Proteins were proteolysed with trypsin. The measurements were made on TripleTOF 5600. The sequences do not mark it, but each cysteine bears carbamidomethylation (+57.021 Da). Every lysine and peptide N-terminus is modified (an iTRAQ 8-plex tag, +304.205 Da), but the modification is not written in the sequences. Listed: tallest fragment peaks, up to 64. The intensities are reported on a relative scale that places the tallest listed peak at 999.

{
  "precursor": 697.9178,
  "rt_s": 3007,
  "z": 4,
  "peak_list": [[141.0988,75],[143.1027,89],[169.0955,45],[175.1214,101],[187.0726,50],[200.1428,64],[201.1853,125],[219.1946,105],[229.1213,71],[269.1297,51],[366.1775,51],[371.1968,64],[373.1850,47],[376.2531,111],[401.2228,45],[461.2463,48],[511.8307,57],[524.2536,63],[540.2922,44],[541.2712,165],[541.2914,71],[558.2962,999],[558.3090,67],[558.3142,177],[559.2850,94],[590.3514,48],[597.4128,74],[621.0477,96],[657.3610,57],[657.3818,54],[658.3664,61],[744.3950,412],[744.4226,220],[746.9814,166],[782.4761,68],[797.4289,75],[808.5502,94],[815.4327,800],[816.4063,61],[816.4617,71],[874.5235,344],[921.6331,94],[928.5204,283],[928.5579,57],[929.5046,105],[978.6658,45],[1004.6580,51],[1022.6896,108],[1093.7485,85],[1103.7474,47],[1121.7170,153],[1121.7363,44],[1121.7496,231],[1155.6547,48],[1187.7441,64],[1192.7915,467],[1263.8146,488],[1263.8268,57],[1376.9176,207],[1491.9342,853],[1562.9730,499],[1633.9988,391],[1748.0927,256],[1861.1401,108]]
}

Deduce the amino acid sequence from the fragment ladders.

With a charge of 4+, the precursor at m/z 697.9178 amounts to 2787.642 Da as a neutral molecule.

The y ladder begins at 19.018 (water plus a proton) and is read from the C-terminus:
y1 175.1214: +156.1036 = R
y? 461.2463: +286.1249 = residues not identified by this step
y? 558.2962: +97.0499 = P
y? 657.3610: +99.0648 = V
y? 744.3950: +87.0340 = S
y? 815.4327: +71.0377 = A
y? 928.5204: +113.0877 = L/I
y? 1155.6547: +227.1343 = a gap consistent with A + R, or L/I + N, or Q + V
From the last y ion to the intact peptide (MH+): 1632.99 = residues not identified by this step

b-ion series, N-terminus onward, starting at 1.007 (a proton):
b1 376.2531: +375.2458 = A with the terminal +304.21
b2 808.5502: +432.2971 = K(+304.21)
b3 921.6331: +113.0829 = L/I
b4 1022.6896: +101.0565 = T
b5 1121.7496: +99.0600 = V
b6 1192.7915: +71.0419 = A
b7 1263.8268: +71.0353 = A
b8 1376.9176: +113.0908 = L/I
b9 1491.9342: +115.0166 = D
b10 1562.9730: +71.0388 = A
b11 1633.9988: +71.0258 = A
b13 1861.1401: +227.1413 = a gap consistent with A + R, or L/I + N, or Q + V

These steps get as far as AKLTVAALDAA[227.1413]LASVP[286.1249]R, leaving the gaps open. L = Leu or Ile.

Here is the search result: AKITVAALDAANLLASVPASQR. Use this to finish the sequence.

- NL: calculated 227.127, observed 227.1413
- ASQ: calculated 286.128, observed 286.1249
Total: 2787.643 Da calculated, 2787.642 Da from the precursor.

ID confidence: confident
Matched peaks: 558.2962 [y_5] | 1491.9342 [b_9] | 815.4327 [y_8] | 1562.9730 [b_10] | 1192.7915 [b_6] | 744.3950 [y_7] | 1633.9988 [b_11] | 874.5235 [b_12^2+] | 928.5204 [y_9] | 1121.7496 [b_5] | 1376.9176 [b_8] | 541.2712 [y_5-NH3] | 376.2531 [b_1] | 1022.6896 [b_4] | 1861.1401 [b_13] | 175.1214 [y_1] | 808.5502 [b_2] | 921.6331 [b_3] | 1093.7485 [a_5] | 797.4289 [y_8-H2O] | 1263.8268 [b_7] | 657.3610 [y_6] | 1004.6580 [b_4-H2O] | 187.0726 [int DA] | 461.2463 [y_4] | 1155.6547 [y_11] | 1103.7474 [b_5-H2O] | 373.1850 [y_3-NH3] | 169.0955 [int PA] | 540.2922 [y_5-H2O]